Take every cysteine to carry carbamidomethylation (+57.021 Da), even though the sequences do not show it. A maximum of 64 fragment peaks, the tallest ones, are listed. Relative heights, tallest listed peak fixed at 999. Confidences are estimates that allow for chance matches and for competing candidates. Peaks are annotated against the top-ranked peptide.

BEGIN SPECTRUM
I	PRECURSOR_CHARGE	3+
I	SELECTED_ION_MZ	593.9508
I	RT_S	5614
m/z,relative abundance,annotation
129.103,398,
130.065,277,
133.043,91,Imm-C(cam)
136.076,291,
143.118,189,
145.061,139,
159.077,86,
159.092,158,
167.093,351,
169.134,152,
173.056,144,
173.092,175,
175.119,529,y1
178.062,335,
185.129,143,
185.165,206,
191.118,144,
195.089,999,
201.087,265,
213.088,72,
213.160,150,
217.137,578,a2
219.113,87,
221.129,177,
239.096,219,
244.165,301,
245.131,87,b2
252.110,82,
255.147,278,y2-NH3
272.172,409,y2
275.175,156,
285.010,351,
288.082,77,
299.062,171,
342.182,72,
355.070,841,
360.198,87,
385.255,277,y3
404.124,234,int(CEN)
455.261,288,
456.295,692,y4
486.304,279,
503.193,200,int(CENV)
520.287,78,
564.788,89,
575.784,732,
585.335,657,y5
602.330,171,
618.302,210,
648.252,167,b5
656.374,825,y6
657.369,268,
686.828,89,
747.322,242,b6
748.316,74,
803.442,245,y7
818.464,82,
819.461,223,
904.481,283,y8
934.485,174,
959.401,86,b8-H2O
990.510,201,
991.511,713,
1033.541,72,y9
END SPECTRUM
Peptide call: MICENVETFAEALPR
Assignment confidence: 99%
Modified residues: only the fixed ones
Formula: C76H122N20O25S2
Monoisotopic mass: 1778.8331 Da
Share of listed intensity explained: 35%
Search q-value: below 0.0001
Protein's organism: Paracoccus denitrificans
Measured neutral mass: 1778.831 Da
Residues the ladder does not order: M1-I2, C3-N5

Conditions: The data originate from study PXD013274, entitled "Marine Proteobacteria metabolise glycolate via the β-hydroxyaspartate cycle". This one is from Paracoccus denitrificans PD1222. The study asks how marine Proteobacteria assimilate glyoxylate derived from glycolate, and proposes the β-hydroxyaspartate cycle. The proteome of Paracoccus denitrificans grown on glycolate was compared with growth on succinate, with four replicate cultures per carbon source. Experimental condition: strain: PD1222; material: cells; time: mid-exponential phase; extract: SDS lysate, tryptic peptides (SP3). The proteins had been digested by trypsin. The measurements were made on Q Exactive.